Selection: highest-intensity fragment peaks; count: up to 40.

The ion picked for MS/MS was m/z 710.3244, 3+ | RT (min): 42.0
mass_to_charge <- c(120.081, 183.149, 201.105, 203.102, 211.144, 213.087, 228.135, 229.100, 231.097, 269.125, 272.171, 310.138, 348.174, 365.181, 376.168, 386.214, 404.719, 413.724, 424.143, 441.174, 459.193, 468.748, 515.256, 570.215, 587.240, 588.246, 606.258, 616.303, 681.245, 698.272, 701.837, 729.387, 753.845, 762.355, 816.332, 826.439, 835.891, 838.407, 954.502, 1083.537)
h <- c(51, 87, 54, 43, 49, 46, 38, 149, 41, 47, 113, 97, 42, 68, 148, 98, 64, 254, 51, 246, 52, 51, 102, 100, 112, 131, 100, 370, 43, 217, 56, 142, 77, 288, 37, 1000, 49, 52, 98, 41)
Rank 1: ETPMFPGNGDEQPLTENPR (confidence 99%)
Error: -0.8 ppm | Cleavages seen: 11 of 18 | Source protein: Pro-opiomelanocortin (POMC, P01189) | Protein's organism: Homo sapiens | Order not fixed by the main ion series: E1-T2, P3-M4, P6-D10, P18-R19
Fragment matches: 826.439 [y_7] | 616.303 [y_5] | 762.355 [y_14^2+] | 413.724 [y_7^2+] | 441.174 [internal-PGNGD] | 229.100 [internal-PM] | 376.168 [internal-PMF] | 729.387 [y_6] | 588.246 [b_5-H2O] | 272.171 [y_2] | 515.256 [y_4] | 606.258 [b_5] | 570.215 [internal-PGNGDE] | 386.214 [y_3] | 954.502 [y_8] | 310.138 [b_3-H2O] | 183.149 [internal-PL-CO] | 753.845 [y_14-NH3^2+] | 404.719 [y_7-H2O^2+] | 201.105 [internal-PM-CO] | 459.193 [b_4] | 120.081 [imm. F] | 468.748 [y_8-H2O^2+] | 211.144 [internal-PL] | 835.891 [y_15^2+] | 269.125 [internal-PGN] | 213.087 [b_2-H2O] | 203.102 [a_2] | 231.097 [b_2] | 1083.537 [y_9]

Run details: Sampled organism(s): Homo sapiens. Fragmentation technique: HCD.